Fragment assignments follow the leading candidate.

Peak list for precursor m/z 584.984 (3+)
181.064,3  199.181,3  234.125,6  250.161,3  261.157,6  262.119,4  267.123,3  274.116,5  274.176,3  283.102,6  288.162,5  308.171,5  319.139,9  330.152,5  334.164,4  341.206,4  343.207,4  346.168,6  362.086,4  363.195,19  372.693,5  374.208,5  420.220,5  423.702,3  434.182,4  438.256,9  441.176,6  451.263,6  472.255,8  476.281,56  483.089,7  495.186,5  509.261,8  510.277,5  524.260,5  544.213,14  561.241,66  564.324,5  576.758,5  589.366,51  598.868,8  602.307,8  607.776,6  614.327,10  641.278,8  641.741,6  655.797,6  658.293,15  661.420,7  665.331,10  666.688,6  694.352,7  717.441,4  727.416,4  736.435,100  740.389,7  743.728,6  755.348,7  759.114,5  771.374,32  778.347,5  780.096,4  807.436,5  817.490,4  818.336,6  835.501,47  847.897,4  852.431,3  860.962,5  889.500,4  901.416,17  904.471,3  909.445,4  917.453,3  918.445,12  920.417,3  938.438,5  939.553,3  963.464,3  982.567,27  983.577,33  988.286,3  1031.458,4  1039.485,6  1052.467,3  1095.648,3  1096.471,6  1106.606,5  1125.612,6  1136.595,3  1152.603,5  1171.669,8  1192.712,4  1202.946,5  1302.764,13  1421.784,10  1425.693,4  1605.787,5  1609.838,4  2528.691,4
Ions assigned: 234.13 (a2), 262.12 (b2), 319.14 (b3), 346.17 (y3-NH3), 363.20 (y3), 476.28 (y4), 544.21 (b5-NH3), 561.24 (b5), 589.37 (y5), 658.29 (b6), 736.44 (y6), 771.37 (b7), 817.49 (y7-H2O), 835.50 (y7), 901.42 (b8-NH3), 918.45 (b8), 982.57 (y8), 983.58 (y8 isotope), 1095.65 (y9), 1192.71 (y10), 1302.76 (y11-H2O)
Candidate: NFGNQPIFVFLLSTR (firm, 99%)
Modified residues: none
Calculated mass: 1751.9359 Da
Organism: Mus musculus
Precursor neutral mass: 1751.930 Da

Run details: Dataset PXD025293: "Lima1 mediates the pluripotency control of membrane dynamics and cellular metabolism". Species of origin: Mus musculus. For digestion, trypsin was used. MS/MS acquired on timsTOF Pro. Processing: isotope clusters collapsed and converted to charge 1; other peaks left as measured.